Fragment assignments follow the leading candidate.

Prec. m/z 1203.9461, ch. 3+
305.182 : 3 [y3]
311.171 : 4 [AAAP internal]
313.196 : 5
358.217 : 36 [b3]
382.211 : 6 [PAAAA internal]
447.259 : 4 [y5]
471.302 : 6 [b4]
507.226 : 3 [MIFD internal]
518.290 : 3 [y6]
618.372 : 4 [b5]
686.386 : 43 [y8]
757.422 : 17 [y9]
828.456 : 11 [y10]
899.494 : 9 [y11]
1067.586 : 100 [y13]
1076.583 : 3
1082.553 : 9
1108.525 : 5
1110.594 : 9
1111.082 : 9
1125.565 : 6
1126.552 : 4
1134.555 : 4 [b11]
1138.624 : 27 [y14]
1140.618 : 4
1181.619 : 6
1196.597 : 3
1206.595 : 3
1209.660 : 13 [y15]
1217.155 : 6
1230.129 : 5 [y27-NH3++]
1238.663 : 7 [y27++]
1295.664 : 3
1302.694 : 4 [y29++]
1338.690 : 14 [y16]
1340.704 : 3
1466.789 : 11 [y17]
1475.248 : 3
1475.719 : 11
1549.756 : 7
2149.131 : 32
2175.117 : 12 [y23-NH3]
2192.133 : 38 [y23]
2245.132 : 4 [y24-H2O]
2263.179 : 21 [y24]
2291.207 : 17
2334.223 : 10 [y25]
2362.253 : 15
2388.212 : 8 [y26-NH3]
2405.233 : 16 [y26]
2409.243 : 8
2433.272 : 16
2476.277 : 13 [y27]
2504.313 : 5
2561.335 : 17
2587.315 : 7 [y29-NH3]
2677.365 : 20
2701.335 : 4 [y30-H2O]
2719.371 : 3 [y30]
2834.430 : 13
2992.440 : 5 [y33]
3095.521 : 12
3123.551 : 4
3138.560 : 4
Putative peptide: LIMIFDSADGAAAAAPAQEEK[Carbamyl]KEAAPAAAAPAAAASAK 75% / LIMIFDSADGAAAAAPAQEEKK[Carbamyl]EAAPAAAAPAAAASAK 10% / another sequence or form 15%
Positional isomers that this scan does not fully resolve.
Protein: Acetyltransferase component of pyruvate dehydrogenase complex (aceF, A0A7H8U924)
Position in protein: 70-107
Protein's organism: Enterobacter cloacae

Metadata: Sample from Enterobacter cloacae. Experimental condition: strain: ATCC 23355; material: cell lysate; extract: streptavidin enrichment of click-labelled proteins. Peptides were generated by digestion with trypsin. Mass spectrometer used: Q Exactive Plus. Charge deconvolution was applied to those fragments whose charge was readable.